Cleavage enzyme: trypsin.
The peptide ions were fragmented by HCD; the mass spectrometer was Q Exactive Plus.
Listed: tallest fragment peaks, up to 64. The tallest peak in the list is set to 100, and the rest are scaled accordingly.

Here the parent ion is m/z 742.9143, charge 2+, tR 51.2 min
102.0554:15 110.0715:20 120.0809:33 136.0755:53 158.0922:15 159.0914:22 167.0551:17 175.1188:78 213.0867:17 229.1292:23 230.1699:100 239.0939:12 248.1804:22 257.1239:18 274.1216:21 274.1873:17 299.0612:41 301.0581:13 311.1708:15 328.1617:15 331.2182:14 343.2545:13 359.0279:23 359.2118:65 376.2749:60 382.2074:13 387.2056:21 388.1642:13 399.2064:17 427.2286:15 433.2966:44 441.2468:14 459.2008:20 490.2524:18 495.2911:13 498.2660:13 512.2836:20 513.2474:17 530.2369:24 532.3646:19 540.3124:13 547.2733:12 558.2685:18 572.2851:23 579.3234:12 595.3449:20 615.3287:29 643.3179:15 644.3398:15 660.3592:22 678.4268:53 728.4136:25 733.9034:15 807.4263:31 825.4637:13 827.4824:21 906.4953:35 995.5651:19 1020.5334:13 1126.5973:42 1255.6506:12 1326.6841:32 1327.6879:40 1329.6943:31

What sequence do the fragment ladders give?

The precursor appears at m/z 742.9143 with charge 2+; its neutral mass is 1483.814 Da.

y ladder as read from the C-terminus, with water plus a proton (19.018) as the base:
y1 175.1188: +156.1010 = R
y? 579.3234: +404.2046 = an unread stretch
y? 825.4637: +246.1403 = possibly F + V (order not shown)
y? 995.5651: +170.1014 = possibly A + V, or G + L/I (order not shown)
Interval from the last y ion to the full peptide (MH+): 489.26 = possibly E + M, after taking off the terminal +229.16 (order not shown)

Reading the b ions from the N-terminus, with a proton (1.007) as the start:
b1 359.2118: +358.2045 = E with the terminal +229.16
b2 490.2524: +131.0406 = M
b3 547.2733: +57.0209 = G
b4 660.3592: +113.0859 = L/I
b5 807.4263: +147.0671 = F
b6 906.4953: +99.0690 = V

These singly charged ions give only part of the sequence: [+229.1629]-EMGLFV[404.2046]R. L is written for L/I.

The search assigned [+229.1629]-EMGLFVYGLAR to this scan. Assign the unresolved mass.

- YGLA: calculated 404.206, observed 404.2046
Its calculated mass is 1483.806 Da, and the precursor gives 1483.814.

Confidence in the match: secure
Ion assignments: 102.0554 [immonium E] | 120.0809 [immonium F] | 136.0755 [immonium Y] | 158.0922 [y1-NH3] | 175.1188 [y1] | 229.1292 [y2-NH3] | 230.1699 [whole tag] | 331.2182 [a1] | 359.2118 [b1] | 490.2524 [b2] | 547.2733 [b3] | 579.3234 [y5] | 660.3592 [b4] | 733.9034 [parent-H2O(2+)] | 807.4263 [b5] | 825.4637 [y7] | 906.4953 [b6] | 995.5651 [y9]